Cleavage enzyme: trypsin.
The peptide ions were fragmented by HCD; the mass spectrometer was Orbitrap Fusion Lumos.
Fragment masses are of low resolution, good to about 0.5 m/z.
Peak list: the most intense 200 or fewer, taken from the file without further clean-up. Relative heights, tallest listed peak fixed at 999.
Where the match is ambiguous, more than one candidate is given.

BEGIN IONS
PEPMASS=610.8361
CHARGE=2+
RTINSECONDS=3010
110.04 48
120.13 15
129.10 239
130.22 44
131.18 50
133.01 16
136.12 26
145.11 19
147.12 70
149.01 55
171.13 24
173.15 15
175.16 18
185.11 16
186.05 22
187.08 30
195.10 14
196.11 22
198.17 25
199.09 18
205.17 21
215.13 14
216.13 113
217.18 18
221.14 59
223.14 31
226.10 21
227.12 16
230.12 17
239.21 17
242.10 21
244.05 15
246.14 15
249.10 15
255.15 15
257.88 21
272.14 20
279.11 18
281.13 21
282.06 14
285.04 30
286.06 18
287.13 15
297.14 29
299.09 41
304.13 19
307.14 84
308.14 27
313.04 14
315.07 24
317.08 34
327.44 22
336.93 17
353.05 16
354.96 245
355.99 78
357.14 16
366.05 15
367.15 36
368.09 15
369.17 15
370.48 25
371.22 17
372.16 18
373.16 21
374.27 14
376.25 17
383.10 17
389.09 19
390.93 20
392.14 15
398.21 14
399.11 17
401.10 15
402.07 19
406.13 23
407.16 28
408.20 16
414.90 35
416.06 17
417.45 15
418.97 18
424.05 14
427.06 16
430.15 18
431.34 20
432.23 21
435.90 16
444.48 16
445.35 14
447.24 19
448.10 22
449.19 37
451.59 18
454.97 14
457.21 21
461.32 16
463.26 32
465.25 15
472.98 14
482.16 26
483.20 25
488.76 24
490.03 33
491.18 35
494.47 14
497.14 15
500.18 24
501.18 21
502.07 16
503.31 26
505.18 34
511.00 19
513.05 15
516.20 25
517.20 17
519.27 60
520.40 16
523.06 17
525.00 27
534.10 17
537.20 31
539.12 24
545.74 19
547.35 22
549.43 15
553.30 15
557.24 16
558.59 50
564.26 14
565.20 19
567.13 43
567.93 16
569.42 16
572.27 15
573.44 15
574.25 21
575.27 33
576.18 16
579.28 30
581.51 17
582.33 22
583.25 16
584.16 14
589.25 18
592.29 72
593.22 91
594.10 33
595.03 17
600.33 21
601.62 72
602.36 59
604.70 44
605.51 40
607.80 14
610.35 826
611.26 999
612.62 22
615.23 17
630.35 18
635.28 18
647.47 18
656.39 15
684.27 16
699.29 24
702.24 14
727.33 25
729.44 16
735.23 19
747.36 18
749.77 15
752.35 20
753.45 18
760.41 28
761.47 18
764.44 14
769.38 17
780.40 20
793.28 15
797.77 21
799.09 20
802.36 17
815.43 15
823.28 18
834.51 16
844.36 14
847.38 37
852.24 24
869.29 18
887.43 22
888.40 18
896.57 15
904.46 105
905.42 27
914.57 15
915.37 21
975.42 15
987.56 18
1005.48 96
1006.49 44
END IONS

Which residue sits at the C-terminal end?
It is lysine (K).

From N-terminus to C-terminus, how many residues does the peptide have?
The peptide is 11 residues long.

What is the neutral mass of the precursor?
A neutral mass of 1219.658 Da follows from (m/z − 1.00728) × 2.

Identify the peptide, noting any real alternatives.
SKTGSLQLVC(cam)K 0.99

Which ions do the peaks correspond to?
y1	147.12
y2	307.14
y3	406.13
y4	519.27
y6	760.41
y7	847.38
y8	904.46
y9	1005.48
y9²⁺	503.31
b2	216.13
b3	317.08
b5	461.32
b6	574.25
b8	815.43
b9	914.57
y1-H2O	129.10
y5-NH3	630.35
y8-NH3	887.43
y9-H2O	987.56
b2-H2O	198.17
b3-H2O	299.09
b6-NH3	557.24
y4 13C	520.40
y8 13C	905.42
y9 13C	1006.49

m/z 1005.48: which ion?
It is y9 at m/z 1005.48: the last 9 residues (TGSLQLVCK), charge 1+.

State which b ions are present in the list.
b2, b3, b5, b6, b8 and b9.

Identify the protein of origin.
E3 ubiquitin-protein ligase ZFP91 (Zfp91, Q62511), residues 175 to 185 (shared; other genes: 1).

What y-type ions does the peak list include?
y1, y2, y3, y4, y6, y7, y8 and y9.